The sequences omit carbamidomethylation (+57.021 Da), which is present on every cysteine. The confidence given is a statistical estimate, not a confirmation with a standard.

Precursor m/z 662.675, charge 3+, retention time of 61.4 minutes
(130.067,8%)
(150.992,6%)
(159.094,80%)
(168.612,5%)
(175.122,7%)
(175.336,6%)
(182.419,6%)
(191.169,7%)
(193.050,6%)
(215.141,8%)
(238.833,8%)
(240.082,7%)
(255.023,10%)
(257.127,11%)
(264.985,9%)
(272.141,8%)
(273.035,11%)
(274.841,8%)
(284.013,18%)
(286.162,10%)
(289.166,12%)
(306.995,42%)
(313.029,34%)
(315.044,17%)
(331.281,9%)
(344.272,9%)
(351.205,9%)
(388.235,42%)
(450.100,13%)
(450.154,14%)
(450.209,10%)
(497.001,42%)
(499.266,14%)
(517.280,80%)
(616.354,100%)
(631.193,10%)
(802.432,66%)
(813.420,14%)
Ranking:
  AANLETNVEELWVEVGGR | 0.90
Modified residues: none; Chemical formula: C86H136N24O30; Calculated mass: 1984.9854 Da; Order taken from the database: A1-N3, L4-V8, E9-L11
Fragment assignments: y6 (616.354) | immonium W (159.094) | y5 (517.280) | y7 (802.432) | y4 (388.235) | b8 (813.420) | y5-H2O (499.266) | y3 (289.166) | b3 (257.127) | y3-NH3 (272.141) | y1 (175.122)

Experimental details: The sample under study is from Homo sapiens. The protease here was trypsin. Fragmentation used: HCD.